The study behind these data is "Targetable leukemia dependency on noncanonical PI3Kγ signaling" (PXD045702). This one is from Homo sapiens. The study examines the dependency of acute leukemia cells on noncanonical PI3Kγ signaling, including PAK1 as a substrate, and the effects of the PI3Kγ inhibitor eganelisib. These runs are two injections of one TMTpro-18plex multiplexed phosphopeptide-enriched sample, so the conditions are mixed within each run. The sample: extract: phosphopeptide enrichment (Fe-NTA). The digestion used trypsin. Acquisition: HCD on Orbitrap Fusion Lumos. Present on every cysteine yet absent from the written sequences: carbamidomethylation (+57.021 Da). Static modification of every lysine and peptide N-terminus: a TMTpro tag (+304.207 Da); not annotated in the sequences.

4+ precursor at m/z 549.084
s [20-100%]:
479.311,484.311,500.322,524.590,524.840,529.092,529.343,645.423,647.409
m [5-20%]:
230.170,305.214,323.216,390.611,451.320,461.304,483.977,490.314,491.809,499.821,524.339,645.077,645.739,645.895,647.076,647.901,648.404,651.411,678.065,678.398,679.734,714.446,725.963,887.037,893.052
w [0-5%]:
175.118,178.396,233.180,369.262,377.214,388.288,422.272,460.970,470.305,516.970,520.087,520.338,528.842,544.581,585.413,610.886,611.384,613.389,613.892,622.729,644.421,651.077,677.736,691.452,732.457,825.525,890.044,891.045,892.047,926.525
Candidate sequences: {"KKPDS(ph)PPK": 0.99}
Calculated monoisotopic mass: 2192.3076 Da | Matched intensity: 32% | Backbone bonds with an ion: 5 of 7 | From protein: Remodeling and spacing factor 1 (RSF1, Q96T23) | Order not shown by the fragments: P3-D4
Annotated peaks:
- 305.214: whole tag
- 323.216: y3 2+
- 369.262: b1 2+
- 390.611: b2 3+
- 451.320: y1
- 461.304: b4 3+
- 516.970: b5 3+
- 524.590: p-H3PO4 4+
- 524.840: p-H3PO4 4+ isotope
- 544.581: p-H2O 4+
- 585.413: b2 2+
- 645.423: y3
- 691.452: b4 2+
- 714.446: y4-H3PO4
- 725.963: b5-H3PO4 2+
- 926.525: y6-H3PO4